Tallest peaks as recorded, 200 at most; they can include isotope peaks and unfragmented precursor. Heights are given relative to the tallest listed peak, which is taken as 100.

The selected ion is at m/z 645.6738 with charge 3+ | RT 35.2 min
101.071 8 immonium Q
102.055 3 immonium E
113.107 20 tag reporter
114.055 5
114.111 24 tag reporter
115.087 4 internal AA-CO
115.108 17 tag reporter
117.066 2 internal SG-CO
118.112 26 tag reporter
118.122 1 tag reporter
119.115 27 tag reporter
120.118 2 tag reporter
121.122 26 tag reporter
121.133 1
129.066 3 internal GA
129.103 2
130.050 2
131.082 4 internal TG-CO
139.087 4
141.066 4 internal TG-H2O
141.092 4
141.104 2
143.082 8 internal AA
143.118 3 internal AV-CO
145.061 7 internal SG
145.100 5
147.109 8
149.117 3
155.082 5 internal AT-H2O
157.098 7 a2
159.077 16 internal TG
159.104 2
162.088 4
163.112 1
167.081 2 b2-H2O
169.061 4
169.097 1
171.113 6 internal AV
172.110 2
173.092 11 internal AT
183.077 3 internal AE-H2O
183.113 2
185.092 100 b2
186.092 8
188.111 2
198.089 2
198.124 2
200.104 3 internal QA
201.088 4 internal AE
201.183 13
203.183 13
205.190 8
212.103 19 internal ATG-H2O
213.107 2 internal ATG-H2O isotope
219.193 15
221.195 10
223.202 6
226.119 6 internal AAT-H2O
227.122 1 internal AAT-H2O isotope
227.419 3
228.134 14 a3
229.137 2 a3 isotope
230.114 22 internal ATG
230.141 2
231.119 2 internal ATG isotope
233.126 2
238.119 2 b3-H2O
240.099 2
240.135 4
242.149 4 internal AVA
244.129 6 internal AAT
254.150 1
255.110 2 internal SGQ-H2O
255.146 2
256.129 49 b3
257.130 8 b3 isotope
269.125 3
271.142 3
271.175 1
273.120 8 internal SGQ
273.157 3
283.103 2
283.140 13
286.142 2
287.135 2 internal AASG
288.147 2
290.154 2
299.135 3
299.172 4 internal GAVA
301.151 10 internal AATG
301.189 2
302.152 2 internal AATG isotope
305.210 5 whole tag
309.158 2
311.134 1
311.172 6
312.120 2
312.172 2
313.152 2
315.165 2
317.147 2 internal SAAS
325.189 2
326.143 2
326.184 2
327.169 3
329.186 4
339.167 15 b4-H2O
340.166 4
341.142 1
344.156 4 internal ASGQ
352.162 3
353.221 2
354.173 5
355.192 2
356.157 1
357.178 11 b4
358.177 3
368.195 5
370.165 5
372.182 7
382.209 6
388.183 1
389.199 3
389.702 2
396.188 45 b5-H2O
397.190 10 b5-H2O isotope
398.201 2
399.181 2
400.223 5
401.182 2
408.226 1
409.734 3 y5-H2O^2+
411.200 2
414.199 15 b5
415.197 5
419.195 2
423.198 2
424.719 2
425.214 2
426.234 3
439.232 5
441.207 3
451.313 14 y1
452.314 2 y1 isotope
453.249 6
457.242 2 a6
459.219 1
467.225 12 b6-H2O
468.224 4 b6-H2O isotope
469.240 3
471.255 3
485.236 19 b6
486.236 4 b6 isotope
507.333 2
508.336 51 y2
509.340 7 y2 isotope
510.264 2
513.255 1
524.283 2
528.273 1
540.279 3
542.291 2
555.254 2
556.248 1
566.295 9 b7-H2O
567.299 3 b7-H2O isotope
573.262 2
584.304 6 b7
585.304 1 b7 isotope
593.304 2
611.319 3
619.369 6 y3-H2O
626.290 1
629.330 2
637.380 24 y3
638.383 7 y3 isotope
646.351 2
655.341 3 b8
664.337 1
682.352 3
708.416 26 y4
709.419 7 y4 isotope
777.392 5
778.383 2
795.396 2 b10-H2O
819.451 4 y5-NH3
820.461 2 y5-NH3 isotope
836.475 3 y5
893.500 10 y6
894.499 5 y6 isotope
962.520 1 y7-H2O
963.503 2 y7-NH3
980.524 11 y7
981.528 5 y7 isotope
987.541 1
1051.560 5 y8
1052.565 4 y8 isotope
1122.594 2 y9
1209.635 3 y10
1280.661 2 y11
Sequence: [Acetyl]-AAATGAVAASAASGQAEGK[iTRAQ8plex], very strong
PTMs: acetylation on the N-terminus and an iTRAQ 8-plex tag on K19 | Theoretical neutral mass: 1934.0012 Da | Precursor mass error: -0.8 ppm | Bond coverage: 17 of 18 | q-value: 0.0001 | From protein: SAFB-like transcription modulator (SLTM, A0A452DYA0) | Position in protein: 2-20 | Taxon: Capra hircus | Precursor neutral mass: 1934.000 Da | Residues whose order the peaks leave open: A1-A2

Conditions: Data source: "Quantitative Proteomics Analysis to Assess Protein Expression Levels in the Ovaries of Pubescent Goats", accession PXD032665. The sample originates from Capra hircus. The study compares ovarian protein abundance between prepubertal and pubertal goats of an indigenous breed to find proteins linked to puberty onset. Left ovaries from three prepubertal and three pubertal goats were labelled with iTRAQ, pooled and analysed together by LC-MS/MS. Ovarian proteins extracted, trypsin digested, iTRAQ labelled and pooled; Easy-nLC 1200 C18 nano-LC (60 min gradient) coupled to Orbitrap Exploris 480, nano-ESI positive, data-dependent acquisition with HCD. Experimental condition: strain: Anhui white goat; material: ovary; itraq mix: prepubertal and pubertal ovaries. The digest was prepared with trypsin.